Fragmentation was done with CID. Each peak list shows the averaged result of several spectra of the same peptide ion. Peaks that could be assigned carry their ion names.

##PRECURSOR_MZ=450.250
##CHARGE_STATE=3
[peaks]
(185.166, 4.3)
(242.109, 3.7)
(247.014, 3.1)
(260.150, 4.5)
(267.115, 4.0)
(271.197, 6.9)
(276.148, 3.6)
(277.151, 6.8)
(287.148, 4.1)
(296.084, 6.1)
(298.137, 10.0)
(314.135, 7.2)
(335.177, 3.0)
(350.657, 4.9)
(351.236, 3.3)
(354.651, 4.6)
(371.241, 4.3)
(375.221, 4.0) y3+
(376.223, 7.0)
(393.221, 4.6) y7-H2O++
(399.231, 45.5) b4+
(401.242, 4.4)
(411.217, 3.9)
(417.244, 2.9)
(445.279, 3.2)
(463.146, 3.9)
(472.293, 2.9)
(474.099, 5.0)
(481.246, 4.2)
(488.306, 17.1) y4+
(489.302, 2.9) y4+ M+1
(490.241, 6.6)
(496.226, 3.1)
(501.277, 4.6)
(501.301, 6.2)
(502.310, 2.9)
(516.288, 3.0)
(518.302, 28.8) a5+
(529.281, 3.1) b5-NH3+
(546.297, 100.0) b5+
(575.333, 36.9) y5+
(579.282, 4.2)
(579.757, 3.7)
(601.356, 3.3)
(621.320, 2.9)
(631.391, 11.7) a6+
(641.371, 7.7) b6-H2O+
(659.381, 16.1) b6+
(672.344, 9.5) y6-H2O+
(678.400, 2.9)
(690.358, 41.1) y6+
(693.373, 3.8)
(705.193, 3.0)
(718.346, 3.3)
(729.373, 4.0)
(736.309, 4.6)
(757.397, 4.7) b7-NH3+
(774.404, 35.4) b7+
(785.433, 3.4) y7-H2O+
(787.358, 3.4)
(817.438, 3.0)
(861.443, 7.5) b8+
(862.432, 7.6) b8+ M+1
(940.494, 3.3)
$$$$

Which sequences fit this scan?
AVIN(+0.98)FLDSILDK, 99%